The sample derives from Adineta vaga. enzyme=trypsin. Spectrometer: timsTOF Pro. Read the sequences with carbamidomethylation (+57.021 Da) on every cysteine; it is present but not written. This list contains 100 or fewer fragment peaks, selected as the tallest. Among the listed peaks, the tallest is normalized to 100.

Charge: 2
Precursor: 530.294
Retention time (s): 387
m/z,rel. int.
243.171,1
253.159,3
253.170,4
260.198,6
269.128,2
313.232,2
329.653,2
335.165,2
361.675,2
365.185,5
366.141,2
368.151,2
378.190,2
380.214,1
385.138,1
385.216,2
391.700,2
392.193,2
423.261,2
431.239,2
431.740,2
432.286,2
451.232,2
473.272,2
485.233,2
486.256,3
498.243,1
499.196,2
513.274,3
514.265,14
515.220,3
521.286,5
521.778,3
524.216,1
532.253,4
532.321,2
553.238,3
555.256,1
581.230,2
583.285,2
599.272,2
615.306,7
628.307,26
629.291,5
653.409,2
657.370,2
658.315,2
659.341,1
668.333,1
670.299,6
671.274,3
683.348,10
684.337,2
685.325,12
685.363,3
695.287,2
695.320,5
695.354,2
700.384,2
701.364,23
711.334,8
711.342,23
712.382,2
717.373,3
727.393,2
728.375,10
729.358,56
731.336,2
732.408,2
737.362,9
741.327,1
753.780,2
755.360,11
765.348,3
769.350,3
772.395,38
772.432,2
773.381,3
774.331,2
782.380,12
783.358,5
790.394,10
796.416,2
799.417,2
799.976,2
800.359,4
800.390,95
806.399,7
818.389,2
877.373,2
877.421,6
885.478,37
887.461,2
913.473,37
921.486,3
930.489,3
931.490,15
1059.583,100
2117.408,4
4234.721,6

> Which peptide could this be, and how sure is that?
{"IRDENTALK": "99%"}

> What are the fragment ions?
243.171 y2-NH3, 253.170 b2-NH3, 260.198 y2, 365.185 b6++, 385.216 b3, 391.700 b7-H2O++, 432.286 y4, 514.265 b4, 515.220 internal RDEN, 521.286 parent-H2O++, 521.778 parent-NH3++, 628.307 b5, 701.364 a6, 711.342 b6-H2O, 729.358 b6, 772.395 y7-H2O, 773.381 y7-NH3, 782.380 b7-H2O, 783.358 b7-NH3, 790.394 y7, 800.390 b7, 885.478 a8, 913.473 b8, 1059.583 parent

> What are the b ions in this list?
b3, b4, b5, b6, b7 and b8.

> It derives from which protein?
Coiled-coil domain-containing protein 22 homolog (IZO911_LOCUS11267, A0A818KMA1, Adineta steineri), residues 591 to 599; the same sequence is also encoded elsewhere (other genes: 5).

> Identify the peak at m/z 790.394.
m/z 790.394, ion y7, the last 7 residues (DENTALK), charge 1+.

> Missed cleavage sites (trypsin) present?
1, on the C-terminal side of R2.